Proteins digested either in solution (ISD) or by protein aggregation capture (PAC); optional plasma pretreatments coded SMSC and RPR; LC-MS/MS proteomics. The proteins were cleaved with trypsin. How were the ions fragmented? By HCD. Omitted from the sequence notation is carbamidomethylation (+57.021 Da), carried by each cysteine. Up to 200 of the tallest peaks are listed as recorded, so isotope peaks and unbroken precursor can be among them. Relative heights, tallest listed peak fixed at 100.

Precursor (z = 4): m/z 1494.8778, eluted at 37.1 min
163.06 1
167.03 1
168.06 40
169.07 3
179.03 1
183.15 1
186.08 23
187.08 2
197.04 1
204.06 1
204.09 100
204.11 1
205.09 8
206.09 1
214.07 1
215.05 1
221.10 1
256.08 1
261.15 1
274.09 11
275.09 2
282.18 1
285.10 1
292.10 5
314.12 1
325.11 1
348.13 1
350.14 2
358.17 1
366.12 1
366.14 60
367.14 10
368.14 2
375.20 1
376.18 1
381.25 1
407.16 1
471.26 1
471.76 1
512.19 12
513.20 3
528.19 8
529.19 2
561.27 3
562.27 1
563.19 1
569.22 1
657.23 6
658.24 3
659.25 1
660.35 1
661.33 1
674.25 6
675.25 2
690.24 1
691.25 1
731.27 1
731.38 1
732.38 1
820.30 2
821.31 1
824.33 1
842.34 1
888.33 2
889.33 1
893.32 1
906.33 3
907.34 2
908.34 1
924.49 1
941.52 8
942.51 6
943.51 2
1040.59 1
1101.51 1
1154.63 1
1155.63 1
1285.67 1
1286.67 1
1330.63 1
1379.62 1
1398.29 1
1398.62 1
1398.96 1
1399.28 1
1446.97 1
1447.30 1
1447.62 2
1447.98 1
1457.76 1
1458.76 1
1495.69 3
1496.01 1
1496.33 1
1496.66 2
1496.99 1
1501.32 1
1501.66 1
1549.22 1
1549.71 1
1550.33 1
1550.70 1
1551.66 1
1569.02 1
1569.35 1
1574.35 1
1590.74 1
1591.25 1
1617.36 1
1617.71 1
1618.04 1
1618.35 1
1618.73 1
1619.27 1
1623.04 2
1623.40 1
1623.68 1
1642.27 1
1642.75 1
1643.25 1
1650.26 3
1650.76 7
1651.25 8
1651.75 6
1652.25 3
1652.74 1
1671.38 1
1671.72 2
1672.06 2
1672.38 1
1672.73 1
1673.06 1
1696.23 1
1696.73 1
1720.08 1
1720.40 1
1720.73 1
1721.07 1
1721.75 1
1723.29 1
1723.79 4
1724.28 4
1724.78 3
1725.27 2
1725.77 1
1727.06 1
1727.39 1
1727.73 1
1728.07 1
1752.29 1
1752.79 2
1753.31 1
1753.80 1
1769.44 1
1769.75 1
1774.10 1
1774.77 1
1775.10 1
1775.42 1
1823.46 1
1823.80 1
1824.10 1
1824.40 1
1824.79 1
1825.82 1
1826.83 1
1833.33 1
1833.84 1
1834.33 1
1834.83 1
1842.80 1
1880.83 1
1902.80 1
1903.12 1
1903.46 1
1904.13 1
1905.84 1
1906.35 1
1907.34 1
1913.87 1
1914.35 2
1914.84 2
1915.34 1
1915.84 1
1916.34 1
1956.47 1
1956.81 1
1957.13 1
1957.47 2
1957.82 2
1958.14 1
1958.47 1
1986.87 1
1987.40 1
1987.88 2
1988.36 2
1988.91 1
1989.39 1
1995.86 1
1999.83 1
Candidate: unassigned